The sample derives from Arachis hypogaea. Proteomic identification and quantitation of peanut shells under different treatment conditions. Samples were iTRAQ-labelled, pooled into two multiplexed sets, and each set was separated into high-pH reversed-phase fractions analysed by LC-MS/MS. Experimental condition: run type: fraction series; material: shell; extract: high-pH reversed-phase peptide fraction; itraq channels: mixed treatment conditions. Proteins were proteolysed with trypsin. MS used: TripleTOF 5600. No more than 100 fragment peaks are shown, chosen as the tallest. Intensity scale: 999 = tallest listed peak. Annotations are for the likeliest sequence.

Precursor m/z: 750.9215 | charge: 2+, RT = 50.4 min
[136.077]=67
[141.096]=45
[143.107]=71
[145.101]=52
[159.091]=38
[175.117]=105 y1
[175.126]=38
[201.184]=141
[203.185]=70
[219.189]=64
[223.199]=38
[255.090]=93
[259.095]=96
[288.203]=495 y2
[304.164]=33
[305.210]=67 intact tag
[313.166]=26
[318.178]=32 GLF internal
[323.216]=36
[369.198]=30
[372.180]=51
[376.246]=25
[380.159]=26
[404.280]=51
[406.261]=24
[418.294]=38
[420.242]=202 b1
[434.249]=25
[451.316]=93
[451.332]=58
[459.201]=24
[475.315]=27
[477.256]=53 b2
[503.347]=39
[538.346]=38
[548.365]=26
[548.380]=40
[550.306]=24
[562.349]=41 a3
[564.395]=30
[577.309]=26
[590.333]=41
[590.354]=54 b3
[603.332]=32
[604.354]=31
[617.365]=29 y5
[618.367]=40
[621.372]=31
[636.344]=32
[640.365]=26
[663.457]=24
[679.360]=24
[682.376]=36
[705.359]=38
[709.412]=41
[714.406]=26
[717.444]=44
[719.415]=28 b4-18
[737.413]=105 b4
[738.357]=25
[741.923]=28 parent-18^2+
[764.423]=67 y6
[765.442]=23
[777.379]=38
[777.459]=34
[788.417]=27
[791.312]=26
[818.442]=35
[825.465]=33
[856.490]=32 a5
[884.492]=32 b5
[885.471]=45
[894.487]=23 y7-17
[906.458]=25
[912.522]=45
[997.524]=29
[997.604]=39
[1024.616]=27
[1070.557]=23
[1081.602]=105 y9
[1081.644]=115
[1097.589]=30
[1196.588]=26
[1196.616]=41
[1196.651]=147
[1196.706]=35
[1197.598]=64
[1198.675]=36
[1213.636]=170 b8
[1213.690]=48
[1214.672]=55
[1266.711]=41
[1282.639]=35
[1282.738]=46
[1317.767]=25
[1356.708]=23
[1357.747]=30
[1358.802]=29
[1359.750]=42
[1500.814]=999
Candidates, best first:
  (+304.21)-DGLFFLTDLR	firm, 99%
Bond coverage: 7 of 9
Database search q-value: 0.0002
Protein: Zeaxanthin epoxidase, chloroplastic (Ahy_B01g052743, A0A445AQE0)
Position in protein: 593-602
Species: Arachis hypogaea
Order not fixed by the main ion series: L6-D8